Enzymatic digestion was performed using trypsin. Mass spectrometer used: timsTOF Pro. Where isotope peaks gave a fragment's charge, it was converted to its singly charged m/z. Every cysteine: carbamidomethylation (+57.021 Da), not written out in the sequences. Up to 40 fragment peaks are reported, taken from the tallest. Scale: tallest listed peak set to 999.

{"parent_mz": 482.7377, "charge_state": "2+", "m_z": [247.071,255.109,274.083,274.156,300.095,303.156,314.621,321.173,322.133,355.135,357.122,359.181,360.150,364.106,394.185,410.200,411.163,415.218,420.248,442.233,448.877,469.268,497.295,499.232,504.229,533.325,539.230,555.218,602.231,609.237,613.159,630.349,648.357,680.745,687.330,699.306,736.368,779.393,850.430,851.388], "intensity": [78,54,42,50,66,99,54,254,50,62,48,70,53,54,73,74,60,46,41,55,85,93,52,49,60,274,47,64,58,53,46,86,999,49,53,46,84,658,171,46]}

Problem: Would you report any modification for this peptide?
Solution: The answer is no.

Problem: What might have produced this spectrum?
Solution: GGAMDLVSSK (prob. 0.99)

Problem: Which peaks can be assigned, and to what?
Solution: internal MD at 247.071; y3 at 321.173; internal DLVS at 415.218; y4 at 420.248; y5 at 533.325; y6-H2O at 630.349; y6 at 648.357; y7 at 779.393; y8 at 850.430

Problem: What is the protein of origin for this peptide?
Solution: Succinyl-CoA:3-ketoacid coenzyme A transferase 2A, mitochondrial (Oxct2a, Q9JJN4), residues 422 to 431 (not unique: other genes encoding it, 1).

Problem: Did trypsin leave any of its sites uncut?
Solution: Missed cleavages: none.

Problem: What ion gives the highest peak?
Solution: m/z 648.357 represents y6, namely the last 6 residues (DLVSSK), charge 1+.

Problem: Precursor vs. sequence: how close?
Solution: Theoretical m/z = 482.7420, thus error = -9.0 ppm.